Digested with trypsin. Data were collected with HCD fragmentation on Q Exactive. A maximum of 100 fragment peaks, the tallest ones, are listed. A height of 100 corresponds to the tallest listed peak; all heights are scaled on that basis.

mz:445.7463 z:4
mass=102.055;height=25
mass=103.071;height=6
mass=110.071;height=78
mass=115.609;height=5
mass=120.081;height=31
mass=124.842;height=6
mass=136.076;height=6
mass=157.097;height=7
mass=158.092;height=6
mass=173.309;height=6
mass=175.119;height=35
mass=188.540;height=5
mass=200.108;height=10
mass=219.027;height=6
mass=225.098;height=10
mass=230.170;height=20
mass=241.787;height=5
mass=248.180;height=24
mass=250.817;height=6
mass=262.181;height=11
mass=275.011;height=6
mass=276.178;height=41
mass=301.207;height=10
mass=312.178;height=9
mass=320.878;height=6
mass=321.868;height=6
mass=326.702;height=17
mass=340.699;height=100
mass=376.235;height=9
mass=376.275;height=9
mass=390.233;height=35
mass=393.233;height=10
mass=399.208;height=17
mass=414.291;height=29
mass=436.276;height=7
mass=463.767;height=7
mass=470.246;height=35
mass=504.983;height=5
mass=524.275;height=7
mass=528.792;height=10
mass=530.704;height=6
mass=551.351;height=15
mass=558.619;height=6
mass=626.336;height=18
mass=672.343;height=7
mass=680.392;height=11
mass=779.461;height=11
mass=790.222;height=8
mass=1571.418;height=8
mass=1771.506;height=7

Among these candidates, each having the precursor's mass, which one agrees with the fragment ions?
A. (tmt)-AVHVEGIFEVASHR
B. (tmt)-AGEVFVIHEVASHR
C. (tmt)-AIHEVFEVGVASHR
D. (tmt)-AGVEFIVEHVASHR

The answer is C.

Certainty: 0.90
Peak assignments:
175.12	y1
312.18	y2
399.21	y3
200.11	y3++
470.25	y4
626.34	y6
301.21	b1
414.29	b2
551.35	b3
276.18	b3++
680.39	b4
340.70	b4++
779.46	b5
390.23	b5++
463.77	b6++
158.09	y1-NH3
157.10	int. VG
225.10	int. SH
102.06	Imm-E
110.07	Imm-H
120.08	Imm-F
230.17	intact tag